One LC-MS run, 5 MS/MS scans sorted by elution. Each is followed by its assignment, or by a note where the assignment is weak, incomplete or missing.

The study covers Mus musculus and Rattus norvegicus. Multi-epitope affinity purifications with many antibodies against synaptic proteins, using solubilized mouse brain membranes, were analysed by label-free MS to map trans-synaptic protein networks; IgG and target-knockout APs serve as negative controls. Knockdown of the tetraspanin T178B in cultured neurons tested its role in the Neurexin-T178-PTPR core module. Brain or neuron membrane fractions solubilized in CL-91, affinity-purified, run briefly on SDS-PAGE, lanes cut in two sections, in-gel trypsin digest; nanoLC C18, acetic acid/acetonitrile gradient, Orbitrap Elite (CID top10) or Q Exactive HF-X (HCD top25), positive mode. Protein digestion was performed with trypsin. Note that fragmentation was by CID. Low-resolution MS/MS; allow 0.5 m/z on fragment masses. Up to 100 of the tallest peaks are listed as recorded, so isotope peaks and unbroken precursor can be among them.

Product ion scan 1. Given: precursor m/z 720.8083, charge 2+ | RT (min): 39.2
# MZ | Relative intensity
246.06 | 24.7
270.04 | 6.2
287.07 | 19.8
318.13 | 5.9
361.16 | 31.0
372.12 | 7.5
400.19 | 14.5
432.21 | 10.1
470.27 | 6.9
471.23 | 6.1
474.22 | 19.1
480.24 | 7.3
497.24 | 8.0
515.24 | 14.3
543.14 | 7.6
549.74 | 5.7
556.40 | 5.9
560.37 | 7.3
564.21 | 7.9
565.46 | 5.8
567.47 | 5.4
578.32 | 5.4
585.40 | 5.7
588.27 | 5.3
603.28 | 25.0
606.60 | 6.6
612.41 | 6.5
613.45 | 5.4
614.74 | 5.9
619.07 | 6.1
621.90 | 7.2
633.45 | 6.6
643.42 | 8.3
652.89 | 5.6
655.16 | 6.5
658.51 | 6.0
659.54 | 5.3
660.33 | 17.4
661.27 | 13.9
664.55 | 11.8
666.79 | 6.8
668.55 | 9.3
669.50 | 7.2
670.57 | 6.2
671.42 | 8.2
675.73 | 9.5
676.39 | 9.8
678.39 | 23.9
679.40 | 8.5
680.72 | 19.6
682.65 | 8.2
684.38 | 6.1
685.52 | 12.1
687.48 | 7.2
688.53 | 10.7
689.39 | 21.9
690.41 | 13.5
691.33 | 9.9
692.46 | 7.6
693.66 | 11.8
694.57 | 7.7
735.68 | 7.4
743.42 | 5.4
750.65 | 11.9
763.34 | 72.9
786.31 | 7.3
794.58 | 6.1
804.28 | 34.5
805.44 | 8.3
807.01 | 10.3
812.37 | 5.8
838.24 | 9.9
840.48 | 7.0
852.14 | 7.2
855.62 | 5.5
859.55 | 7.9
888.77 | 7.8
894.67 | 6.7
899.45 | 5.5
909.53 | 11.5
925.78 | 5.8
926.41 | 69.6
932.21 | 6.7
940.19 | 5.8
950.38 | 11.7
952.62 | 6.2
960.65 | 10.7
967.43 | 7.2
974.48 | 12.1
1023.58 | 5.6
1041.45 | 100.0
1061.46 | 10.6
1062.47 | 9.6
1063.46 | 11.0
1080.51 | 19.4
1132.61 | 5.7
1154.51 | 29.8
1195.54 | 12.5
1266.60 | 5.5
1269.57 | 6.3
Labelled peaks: 1041.45 (y8), 763.34 (y6), 926.41 (y7), 361.16 (y3), 1154.51 (y9), 603.28 (y5), 246.06 (y2), 678.39 (b6), 287.07 (b3), 1080.51 (b9), 474.22 (y4), 660.33 (b6-H2O), 400.19 (b4), 515.24 (b5), 1195.54 (b10), 950.38 (b8-NH3), 1063.46 (b9-NH3), 838.24 (b7), 679.40 (b6 isotope), 497.24 (b5-H2O), 372.12 (a4), 967.43 (b8), 1269.57 (y10), 270.04 (b3-NH3), 585.40 (y5-H2O), 1266.60 (b11)
First choice: NGDIDYC(cam)ELN(deam)AR
Confidence: 99%
Alternatives: none
Calculated monoisotopic mass: 1439.5987 Da; Precursor mass error: +2.3 ppm; Measured neutral mass: 1439.602 Da

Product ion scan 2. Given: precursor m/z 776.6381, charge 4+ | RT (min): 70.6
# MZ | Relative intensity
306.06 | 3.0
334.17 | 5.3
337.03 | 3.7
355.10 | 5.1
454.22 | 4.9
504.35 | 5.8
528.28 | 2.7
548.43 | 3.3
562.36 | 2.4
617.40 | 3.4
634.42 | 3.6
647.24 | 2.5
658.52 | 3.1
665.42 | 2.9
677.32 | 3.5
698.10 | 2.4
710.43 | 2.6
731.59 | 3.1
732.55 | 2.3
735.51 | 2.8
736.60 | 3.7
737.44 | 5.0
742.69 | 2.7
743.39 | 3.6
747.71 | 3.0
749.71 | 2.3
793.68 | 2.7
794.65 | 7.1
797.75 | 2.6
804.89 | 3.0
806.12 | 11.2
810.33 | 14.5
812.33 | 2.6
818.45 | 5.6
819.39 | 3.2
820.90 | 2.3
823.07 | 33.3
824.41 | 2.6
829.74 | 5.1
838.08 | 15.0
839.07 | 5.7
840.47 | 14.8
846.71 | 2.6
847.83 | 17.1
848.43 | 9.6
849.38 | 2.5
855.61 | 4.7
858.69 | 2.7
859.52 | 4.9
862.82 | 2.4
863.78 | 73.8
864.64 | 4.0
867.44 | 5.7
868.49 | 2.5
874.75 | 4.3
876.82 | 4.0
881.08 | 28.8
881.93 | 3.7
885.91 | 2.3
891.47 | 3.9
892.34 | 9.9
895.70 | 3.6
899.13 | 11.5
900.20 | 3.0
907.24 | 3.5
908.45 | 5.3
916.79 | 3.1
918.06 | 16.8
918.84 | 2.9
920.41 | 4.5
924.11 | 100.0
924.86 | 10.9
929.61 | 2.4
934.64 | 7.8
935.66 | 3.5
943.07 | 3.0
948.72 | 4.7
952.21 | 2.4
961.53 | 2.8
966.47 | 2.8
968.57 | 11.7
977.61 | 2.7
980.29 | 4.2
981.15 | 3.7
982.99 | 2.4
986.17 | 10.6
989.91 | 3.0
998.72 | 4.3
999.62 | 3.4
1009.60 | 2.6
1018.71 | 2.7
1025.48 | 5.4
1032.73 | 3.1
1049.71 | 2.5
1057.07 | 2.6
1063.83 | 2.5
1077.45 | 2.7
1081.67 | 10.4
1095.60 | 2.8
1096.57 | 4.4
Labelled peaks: 924.11 (y26-H2O^3+), 899.13 (y16^2+), 806.12 (y14^2+), 892.34 (y25^3+), 504.35 (y4), 859.52 (y7), 617.40 (y5)
First choice: VSEIEDGTFEGAASVSELHLTANQLESIR at M+1
Confidence: 90%
Alternatives: none
Calculated monoisotopic mass: 3101.5153 Da; Measured neutral mass: 3102.523 Da (M+1 peak)

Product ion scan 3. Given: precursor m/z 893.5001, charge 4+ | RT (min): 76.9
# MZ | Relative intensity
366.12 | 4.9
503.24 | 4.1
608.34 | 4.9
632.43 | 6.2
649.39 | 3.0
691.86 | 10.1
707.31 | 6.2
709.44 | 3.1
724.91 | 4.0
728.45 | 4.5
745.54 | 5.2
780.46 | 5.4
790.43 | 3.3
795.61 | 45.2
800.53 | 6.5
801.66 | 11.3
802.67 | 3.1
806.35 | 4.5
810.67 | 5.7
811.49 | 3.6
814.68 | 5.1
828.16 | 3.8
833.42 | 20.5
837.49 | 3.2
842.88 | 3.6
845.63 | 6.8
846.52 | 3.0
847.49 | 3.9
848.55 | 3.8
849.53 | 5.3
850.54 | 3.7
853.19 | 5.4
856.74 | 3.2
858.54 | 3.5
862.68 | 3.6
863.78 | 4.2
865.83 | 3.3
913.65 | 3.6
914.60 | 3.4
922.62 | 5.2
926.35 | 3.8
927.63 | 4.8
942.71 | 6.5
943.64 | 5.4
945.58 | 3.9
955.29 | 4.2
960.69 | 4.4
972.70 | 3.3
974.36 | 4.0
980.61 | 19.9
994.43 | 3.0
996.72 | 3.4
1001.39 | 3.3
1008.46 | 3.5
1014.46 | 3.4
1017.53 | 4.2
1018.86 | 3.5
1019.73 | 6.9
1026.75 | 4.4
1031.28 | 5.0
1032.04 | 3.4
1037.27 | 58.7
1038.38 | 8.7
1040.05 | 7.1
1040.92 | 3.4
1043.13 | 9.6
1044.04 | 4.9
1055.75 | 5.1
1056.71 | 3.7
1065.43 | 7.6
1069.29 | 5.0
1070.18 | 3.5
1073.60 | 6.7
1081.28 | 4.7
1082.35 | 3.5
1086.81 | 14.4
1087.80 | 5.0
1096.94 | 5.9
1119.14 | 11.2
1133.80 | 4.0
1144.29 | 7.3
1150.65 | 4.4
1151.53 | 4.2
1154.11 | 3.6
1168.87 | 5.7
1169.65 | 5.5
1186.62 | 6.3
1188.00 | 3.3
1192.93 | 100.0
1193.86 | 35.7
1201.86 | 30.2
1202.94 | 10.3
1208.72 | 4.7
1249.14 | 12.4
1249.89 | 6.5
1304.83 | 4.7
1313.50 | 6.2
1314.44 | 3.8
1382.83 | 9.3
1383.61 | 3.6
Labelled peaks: 1192.93 (y21^2+), 1037.27 (y18^2+), 795.61 (y21^3+), 833.42 (b16^2+ or y22^3+), 980.61 (y26^3+), 1086.81 (y9 or y19^2+), 1249.14 (y22^2+), 1119.14 (y30^3+), 691.86 (y18^3+), 1043.13 (y28^3+), 1073.60 (b10), 1249.89 (y10), 1186.62 (b11), 632.43 (b6), 810.67 (y7), 745.54 (b7), 945.58 (b9), 811.49 (y7 isotope)
First choice: TNLDGMITVQLPDVPANENIKGYYIIIVPLKK at M+1
Confidence: 90%
Alternatives: none
Calculated monoisotopic mass: 3568.9579 Da; Measured neutral mass: 3569.971 Da (M+1 peak)

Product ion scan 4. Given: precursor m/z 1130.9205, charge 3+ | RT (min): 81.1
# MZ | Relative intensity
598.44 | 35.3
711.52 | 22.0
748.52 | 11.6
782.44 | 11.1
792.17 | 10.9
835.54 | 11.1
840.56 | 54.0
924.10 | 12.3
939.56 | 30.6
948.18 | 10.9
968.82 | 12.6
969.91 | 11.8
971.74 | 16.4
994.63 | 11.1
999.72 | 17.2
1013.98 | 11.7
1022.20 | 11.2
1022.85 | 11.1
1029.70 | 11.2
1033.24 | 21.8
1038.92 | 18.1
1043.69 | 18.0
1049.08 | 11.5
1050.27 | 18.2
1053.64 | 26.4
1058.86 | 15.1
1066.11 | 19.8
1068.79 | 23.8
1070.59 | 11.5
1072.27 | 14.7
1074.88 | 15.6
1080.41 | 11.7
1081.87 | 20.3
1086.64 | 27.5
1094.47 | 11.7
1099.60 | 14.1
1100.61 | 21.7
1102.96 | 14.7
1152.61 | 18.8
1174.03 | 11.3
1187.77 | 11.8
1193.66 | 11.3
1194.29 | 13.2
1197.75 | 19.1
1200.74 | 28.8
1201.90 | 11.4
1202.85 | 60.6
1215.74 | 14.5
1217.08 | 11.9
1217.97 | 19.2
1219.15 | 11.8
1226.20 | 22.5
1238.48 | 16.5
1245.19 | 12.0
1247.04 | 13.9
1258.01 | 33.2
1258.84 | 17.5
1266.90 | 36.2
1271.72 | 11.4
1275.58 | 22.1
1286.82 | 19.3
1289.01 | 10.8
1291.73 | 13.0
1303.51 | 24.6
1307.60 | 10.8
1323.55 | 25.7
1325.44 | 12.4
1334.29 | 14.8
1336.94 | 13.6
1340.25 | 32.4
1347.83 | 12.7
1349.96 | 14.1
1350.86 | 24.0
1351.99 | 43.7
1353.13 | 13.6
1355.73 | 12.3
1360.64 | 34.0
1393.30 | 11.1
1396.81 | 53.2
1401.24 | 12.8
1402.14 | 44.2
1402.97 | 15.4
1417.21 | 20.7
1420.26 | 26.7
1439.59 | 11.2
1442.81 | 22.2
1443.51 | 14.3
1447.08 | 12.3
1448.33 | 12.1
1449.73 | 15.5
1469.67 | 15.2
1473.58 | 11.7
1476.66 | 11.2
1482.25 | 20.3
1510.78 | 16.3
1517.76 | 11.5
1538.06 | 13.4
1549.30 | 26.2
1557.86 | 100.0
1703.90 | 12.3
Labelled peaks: 1557.86 (y28^2+), 1202.85 (y21^2+), 840.56 (y8), 1396.81 (b24^2+), 1266.90 (b22-H2O^2+), 598.44 (y6), 1360.64 (y24^2+), 1340.25 (b23^2+), 939.56 (y9), 1200.74 (y11), 1086.64 (y10 or b10), 1226.20 (b21^2+), 1275.58 (b22^2+), 711.52 (y7), 1417.21 (y25^2+), 1152.61 (b20^2+ or y20^2+), 1510.78 (y13), 1347.83 (y12), 1201.90 (y11 isotope), 1022.20 (b18^2+)
First choice: FQPALLDLSTVEDHNAQYFNFVELPAAALR at M+1
Confidence: 90%
Alternatives: none
Calculated monoisotopic mass: 3388.7092 Da; Measured neutral mass: 3389.740 Da (M+1 peak)

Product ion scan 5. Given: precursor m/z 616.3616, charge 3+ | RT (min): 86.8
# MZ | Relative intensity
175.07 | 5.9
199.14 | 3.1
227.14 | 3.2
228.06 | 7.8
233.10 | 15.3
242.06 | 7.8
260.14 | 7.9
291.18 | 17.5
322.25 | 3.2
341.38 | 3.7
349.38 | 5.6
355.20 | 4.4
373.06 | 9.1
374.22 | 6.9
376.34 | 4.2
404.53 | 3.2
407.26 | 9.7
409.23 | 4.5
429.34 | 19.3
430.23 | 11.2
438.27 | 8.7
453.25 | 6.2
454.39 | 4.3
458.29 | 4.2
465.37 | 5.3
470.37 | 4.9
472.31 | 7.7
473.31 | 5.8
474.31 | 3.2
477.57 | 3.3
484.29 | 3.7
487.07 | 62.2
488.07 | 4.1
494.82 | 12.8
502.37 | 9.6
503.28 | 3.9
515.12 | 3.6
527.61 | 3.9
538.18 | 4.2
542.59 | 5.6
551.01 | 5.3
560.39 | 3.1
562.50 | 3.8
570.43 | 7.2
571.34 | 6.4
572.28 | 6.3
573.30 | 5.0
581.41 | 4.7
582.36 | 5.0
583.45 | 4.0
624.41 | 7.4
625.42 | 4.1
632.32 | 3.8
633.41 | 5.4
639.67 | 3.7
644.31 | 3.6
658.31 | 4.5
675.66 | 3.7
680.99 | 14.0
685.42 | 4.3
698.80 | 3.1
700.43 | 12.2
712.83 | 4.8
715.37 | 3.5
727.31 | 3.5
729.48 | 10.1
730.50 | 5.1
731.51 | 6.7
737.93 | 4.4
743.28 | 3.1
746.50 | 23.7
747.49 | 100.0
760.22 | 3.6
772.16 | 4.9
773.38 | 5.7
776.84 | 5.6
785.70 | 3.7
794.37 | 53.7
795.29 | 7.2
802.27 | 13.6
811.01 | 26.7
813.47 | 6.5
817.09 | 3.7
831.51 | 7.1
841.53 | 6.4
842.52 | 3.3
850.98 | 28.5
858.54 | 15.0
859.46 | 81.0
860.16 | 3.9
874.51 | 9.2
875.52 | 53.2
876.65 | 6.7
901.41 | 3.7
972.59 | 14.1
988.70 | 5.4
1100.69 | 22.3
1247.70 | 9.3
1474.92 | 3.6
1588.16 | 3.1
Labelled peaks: no assignments
First choice: no confident match
Measured neutral mass: 1846.063 Da